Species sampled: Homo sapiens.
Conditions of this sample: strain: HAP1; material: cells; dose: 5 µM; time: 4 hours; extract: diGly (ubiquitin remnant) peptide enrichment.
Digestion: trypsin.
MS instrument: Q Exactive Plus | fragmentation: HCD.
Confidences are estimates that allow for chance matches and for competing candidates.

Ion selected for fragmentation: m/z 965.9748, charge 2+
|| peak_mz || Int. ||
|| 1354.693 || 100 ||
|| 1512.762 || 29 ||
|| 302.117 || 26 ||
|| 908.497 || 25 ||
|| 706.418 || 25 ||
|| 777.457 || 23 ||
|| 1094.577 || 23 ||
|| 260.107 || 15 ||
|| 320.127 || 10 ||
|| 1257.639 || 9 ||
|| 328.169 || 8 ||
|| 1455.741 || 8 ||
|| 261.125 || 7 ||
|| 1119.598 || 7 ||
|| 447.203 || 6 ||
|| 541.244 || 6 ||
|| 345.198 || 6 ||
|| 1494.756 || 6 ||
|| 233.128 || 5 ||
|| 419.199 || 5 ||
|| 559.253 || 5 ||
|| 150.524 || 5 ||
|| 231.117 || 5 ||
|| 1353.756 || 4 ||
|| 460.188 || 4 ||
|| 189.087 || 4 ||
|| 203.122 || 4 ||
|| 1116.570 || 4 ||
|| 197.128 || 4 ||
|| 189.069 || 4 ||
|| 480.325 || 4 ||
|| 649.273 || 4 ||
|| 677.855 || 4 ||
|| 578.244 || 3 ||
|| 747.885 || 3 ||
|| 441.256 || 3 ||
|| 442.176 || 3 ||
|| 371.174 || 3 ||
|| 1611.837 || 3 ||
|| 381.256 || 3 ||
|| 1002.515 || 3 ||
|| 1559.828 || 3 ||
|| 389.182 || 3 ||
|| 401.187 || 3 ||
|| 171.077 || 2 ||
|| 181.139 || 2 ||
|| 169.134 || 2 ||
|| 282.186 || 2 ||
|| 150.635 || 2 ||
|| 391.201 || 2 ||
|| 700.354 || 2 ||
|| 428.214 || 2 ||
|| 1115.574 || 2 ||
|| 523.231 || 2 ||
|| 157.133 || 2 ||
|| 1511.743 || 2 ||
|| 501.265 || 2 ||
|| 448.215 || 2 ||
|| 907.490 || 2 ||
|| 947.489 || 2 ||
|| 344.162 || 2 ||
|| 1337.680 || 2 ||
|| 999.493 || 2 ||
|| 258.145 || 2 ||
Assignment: STMVGTPYWMAPEVVTR[Label:13C(6)]
Reliability: 99%
Other candidates: none
Molecular formula: C80[13C]6H133N21O25S2
Precursor mass error: -3.8 ppm
Share of listed intensity explained: 75%
Bonds covered: 14 of 16
Precursor neutral mass: 1929.935 Da
Residues the ladder does not order: S1-T2, P12-E13
Annotated peaks:
y1: 181.139
y2: 282.186
y3: 381.256
y4: 480.325
y6: 706.418
y7: 777.457
y8: 908.497
y9: 1094.577
y10: 1257.639
y11: 1354.693
y11++: 677.855
y12: 1455.741
y13: 1512.762
y14: 1611.837
b2: 189.087
b3: 320.127
b4: 419.199
y13-H2O: 1494.756
y13-H2O++: 747.885
b2-H2O: 171.077
b3-H2O: 302.117
b4-H2O: 401.187
b6-H2O: 559.253
a4: 391.201
int MV-CO: 203.122
int MV: 231.117
int PY-CO: 233.128
int VGT: 258.145
int PY: 261.125
int PYW: 447.203
int PYWM: 578.244